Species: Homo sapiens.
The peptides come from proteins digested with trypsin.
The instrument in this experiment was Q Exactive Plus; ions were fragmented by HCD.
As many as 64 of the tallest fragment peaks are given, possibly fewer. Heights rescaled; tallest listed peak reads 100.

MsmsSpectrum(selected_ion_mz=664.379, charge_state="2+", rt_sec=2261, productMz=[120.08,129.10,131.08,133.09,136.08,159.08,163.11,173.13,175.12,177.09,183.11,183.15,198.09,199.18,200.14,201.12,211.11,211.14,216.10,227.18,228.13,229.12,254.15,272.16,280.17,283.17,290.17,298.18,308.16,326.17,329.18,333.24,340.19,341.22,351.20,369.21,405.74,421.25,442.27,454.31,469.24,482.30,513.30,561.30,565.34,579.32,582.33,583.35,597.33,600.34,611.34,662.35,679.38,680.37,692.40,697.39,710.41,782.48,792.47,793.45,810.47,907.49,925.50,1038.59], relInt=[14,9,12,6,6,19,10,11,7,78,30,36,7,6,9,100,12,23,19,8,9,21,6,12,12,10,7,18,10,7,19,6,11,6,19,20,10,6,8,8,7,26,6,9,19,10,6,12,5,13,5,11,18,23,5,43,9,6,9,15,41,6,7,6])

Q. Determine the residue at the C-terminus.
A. Alanine (A)

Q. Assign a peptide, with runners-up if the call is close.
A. {"EVPLSALTNILSA": "99%"}

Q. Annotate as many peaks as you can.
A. y2-H2O 159.08, y2 177.09, a2 201.12, b2-H2O 211.11, b2 229.12, y3-H2O 272.16, y3 290.17, a3 298.18, b3-H2O 308.16, b3 326.17, internal LTN 329.18, internal NIL 341.22, internal PLSA 369.21, internal LTNI 442.27, internal PLSAL 482.30, b6-H2O 579.32, internal PLSALT 583.35, b6 597.33, y6-H2O 600.34, b7-H2O 692.40, b7 710.41, b8-H2O 793.45, b9-H2O 907.49, b9 925.50, b10 1038.59

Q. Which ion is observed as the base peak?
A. m/z 201.12 represents a2, namely the first 2 residues (EV), charge 1+, minus CO.